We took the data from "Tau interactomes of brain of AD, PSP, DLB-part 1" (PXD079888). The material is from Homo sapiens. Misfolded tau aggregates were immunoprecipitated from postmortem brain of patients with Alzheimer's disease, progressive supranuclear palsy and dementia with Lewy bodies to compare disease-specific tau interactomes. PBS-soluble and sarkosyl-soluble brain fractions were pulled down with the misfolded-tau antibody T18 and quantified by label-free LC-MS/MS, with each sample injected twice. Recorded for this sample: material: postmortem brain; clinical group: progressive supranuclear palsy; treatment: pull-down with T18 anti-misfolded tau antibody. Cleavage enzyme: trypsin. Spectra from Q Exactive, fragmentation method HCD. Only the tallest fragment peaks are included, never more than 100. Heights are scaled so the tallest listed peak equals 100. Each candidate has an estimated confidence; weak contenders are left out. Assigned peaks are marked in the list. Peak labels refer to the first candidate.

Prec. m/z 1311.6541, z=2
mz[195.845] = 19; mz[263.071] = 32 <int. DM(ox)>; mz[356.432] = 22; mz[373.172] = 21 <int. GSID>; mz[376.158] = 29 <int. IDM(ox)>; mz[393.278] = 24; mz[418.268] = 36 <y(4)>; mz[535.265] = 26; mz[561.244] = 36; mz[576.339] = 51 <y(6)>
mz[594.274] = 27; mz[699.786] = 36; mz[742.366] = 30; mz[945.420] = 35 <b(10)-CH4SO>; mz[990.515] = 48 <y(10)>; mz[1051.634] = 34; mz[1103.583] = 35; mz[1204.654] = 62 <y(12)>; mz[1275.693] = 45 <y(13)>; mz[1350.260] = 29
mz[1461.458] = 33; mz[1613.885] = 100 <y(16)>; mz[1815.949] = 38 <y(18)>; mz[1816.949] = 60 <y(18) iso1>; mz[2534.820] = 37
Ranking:
1. STGSIDM(ox)VDSPQLATLADEVSASLAK, fairly confident
Modifications: oxidation on M7; Monoisotopic mass: 2621.2742 Da; Precursor error: +7.4 ppm; Explained intensity: 59%; Cleavages seen: 7 of 25; Taxon: Homo sapiens; Cleavage: one end was not made by the enzyme; Order taken from the database: S1-V8, D9-S10, P11-L13, T15-L16, A17-V20, S21-A22, S23-K26